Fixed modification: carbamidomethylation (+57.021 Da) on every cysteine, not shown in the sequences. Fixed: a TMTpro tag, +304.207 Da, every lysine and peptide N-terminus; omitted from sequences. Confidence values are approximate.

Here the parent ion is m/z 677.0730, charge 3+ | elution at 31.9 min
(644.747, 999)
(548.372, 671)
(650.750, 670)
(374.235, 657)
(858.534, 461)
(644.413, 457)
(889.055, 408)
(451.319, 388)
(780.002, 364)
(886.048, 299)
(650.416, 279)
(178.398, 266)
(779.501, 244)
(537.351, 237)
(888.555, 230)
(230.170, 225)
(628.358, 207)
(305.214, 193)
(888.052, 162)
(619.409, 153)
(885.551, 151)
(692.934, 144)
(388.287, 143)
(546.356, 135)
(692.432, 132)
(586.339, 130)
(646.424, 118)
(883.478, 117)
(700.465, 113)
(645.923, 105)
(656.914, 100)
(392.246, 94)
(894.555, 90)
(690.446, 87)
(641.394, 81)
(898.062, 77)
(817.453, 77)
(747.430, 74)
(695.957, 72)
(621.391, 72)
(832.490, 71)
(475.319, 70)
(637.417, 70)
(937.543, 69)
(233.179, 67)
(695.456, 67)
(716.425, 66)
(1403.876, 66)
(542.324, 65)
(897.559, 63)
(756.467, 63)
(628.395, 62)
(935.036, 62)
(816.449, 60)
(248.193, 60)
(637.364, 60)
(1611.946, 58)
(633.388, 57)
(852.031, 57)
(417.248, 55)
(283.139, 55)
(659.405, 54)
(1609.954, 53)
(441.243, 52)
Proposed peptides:
1. S(ph)PAVKPAAAPK (99%)
Elemental formula: C71[13C]21H157N16[15N]6O25P
Theoretical neutral mass: 2028.1954 Da
Precursor mass error: +0.8 ppm
Cleavages seen: 8 of 10
Precursor neutral mass: 2028.197 Da
Fragment ions: 305.214 is cleaved tag; 451.319 is y(1); 537.351 is b(5)-H3PO4++; 542.324 is b(3)-H3PO4; 548.372 is y(2); 586.339 is b(5)++; 619.409 is y(3); 621.391 is b(7)-H3PO4++; 641.394 is b(4)-H3PO4; 644.413 is precursor-H3PO4+++; 644.747 is precursor-H3PO4+++ iso1; 645.923 is y(7)++; 646.424 is y(7)++ iso1; 656.914 is b(8)-H3PO4++; 690.446 is y(4); 692.432 is b(9)-H3PO4++; 692.934 is b(9)-H3PO4++ iso1; 695.456 is y(8)++; 695.957 is y(8)++ iso1; 700.465 is int PAVK; 779.501 is y(10)++; 780.002 is y(10)++ iso1; 858.534 is y(6)

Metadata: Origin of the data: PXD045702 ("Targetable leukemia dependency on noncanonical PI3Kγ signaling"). Taxonomy: Homo sapiens. Conditions of this sample: extract: phosphopeptide enrichment (Fe-NTA). Peptides were produced with trypsin as the protease. Instrument: Orbitrap Fusion Lumos; fragmentation: HCD.